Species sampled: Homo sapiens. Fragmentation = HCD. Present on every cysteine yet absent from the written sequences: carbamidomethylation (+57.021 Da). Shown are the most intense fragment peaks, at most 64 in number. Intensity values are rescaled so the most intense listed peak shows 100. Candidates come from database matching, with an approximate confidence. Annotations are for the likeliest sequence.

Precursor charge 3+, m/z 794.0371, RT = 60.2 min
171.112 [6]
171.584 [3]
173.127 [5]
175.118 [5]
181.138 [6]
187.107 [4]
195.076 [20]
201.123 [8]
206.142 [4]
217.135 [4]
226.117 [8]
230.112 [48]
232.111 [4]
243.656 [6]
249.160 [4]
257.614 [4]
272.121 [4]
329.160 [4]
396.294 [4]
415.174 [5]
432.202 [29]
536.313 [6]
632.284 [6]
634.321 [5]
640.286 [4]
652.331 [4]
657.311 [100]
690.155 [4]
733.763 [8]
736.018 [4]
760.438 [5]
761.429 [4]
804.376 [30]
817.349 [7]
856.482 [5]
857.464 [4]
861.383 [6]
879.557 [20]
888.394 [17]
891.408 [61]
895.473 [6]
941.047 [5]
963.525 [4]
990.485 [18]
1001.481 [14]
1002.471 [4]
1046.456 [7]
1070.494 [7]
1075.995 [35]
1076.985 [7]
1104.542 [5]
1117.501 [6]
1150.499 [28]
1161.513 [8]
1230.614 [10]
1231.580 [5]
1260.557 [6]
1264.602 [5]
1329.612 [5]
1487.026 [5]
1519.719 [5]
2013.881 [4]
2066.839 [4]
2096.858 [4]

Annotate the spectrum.
175.118 = y1, 432.202 = y3, 657.311 = y5, 329.160 = y5^2+, 804.376 = y6, 891.408 = y7, 990.485 = y8, 1150.499 = y9, 1519.719 = y13, 1075.995 = y18^2+, 230.112 = b2, 861.383 = b7, 1046.456 = b9, 1117.501 = b10, 415.174 = y3-NH3, 272.121 = y4-NH3^2+, 640.286 = y5-NH3, 187.107 = internal-VS, 226.117 = internal-QP, 632.284 = internal-PFSHY

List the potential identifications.
TQPFSHYGQALCVSFPQPCR
Est. probability: 0.99

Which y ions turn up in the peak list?
y1, y3, y5, y6, y7, y8, y9, y13 and y18.

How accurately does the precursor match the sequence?
The mass error is +0.3 ppm, as the calculated m/z is 794.0369.